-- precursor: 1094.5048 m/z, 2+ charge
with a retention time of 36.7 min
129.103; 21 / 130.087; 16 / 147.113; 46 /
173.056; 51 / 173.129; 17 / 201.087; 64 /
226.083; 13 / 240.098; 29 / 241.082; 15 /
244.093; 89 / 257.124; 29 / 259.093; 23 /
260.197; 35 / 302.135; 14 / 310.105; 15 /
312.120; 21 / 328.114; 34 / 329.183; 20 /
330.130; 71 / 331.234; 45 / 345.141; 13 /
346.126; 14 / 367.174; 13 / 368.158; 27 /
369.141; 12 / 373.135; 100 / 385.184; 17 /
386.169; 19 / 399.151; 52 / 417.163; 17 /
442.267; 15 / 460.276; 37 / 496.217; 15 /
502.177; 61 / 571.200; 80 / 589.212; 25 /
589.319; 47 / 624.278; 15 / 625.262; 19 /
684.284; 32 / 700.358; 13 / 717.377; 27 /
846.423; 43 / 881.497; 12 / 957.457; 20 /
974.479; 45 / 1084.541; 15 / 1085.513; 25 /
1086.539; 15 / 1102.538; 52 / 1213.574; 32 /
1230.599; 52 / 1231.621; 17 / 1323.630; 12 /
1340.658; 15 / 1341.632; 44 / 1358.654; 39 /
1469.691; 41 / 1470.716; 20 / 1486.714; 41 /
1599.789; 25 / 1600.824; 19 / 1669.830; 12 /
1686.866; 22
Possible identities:
1. [Carbamyl]-EAEESLQQQQQEQEEALK: 0.99
PTMs: carbamylation on the N-terminus
Calculated mass: 2186.9927 Da
Precursor error: +1.0 ppm
Explained intensity: 80%
Taxon: Homo sapiens
Order taken from the database: none
Peaks accounted for: y1+ 147.113, y2+ 260.197, y3+ 331.234, y4+ 460.276, y5+ 589.319, y6+ 717.377, y7+ 846.423, y8+ 974.479, y9+ 1102.538, y10+ 1230.599, y11+ 1358.654, y12+ 1486.714, y13+ 1599.789, b1+ 173.056, b2+ 244.093, b3+ 373.135, b4+ 502.177, b5+ 589.212, y1-H2O+ 129.103, y1-NH3+ 130.087, y4-H2O+ 442.267, y6-NH3+ 700.358, y8-NH3+ 957.457, y10-NH3+ 1213.574, y11-NH3+ 1341.632, y12-NH3+ 1469.691, b2-H2O+ 226.083, b5-H2O+ 571.200, b6-H2O+ 684.284, a3+ 345.141, internal AE 201.087, internal EE-H2O 241.082, internal QQ 257.124, internal EE 259.093, internal AEE-H2O 312.120, internal EES-H2O 328.114, internal SLQ 329.183, internal AEE 330.130, internal EES 346.126, internal QQE-H2O 368.158, internal QQQ 385.184, internal QQE 386.169, internal AEES 417.163

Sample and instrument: The sample originates from Homo sapiens. Sample details: clinical group: histologically normal; time: adult; material: monocytes; extract: basic reversed-phase peptide fractionation; method: basic reversed-phase fractionation, LTQ Orbitrap Elite; fraction: 02. For digestion, trypsin was used. Ion dissociation was performed by HCD.